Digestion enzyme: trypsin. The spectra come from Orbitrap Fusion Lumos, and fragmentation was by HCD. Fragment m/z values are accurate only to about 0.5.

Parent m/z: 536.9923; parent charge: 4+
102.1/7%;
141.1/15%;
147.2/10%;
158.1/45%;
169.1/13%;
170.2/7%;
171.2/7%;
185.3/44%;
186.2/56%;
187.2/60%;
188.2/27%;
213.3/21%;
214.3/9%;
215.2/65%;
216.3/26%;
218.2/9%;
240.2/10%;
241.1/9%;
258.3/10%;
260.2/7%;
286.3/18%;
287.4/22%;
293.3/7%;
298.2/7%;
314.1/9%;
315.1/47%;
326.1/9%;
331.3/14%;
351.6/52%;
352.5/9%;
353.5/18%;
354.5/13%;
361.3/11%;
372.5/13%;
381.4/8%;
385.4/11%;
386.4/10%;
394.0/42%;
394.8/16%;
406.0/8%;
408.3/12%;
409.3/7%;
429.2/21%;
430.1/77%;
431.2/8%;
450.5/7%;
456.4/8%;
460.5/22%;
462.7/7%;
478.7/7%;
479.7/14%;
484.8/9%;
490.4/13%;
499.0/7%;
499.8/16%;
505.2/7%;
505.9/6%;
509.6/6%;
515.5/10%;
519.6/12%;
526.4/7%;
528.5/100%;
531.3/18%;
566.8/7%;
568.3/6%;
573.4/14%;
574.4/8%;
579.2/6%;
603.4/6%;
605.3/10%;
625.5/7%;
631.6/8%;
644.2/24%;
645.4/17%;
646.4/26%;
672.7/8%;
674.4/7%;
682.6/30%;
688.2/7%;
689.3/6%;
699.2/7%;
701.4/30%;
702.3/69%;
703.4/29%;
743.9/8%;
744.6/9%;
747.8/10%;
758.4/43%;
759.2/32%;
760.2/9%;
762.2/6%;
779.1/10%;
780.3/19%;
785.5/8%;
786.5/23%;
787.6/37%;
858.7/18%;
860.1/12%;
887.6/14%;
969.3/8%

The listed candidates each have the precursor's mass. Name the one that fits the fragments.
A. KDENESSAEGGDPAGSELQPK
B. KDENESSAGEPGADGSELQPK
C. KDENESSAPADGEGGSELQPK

It's C: KDENESSAPADGEGGSELQPK.

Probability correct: 95%
Ions assigned: 187.2 b3++, 758.4 y7+, 701.4 y6+, 479.7 b9++, 887.6 b18++, 408.3 y8++, 147.2 y1+, 515.5 b10++